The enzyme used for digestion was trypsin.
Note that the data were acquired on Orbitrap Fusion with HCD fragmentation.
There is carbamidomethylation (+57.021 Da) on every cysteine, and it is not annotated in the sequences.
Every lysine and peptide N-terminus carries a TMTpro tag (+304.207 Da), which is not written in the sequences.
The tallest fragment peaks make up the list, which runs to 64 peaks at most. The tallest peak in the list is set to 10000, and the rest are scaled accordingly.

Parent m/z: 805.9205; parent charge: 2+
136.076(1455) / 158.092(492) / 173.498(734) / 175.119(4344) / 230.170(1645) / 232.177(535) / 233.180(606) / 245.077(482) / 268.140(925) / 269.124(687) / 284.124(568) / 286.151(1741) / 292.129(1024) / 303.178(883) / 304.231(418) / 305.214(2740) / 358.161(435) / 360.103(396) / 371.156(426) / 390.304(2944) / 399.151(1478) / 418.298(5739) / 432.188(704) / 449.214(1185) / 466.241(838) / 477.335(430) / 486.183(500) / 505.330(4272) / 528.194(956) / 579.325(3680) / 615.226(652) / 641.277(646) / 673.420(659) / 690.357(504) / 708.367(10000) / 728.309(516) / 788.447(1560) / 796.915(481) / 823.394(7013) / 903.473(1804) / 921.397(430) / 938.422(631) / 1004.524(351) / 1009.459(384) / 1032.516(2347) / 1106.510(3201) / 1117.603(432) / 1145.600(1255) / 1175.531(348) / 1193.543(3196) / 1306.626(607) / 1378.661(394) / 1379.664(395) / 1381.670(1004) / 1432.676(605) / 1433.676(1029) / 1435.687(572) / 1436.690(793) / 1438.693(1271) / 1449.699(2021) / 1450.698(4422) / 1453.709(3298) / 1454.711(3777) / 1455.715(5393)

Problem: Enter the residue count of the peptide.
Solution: It contains 11 residues.

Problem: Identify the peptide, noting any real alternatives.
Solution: LSPADDELYQR
Confidence: 0.99

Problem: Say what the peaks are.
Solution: y1 175.119; y2 303.178; y3 466.241; y4 579.325; y5 708.367; y6 823.394; y7 938.422; y8 1009.459; y9 1106.510; y10 1193.543; b1 418.298; b2 505.330; b4 673.420; b5 788.447; b6 903.473; b7 1032.516; b8 1145.600; y1-NH3 158.092; y2-NH3 286.151; y3-NH3 449.214; y5-H2O 690.357; y7-NH3 921.397; y10-H2O 1175.531; a1 390.304; a2 477.335; a7 1004.524; a8 1117.603; precursor-H2O++ 796.915; internal-DE 245.077; internal-PAD 284.124; internal-YQ 292.129; internal-DEL 358.161; internal-DDE 360.103; internal-SPAD 371.156; internal-PADD 399.151; internal-PADDE 528.194; internal-PADDEL 641.277; imm Y 136.076; intact tag 305.214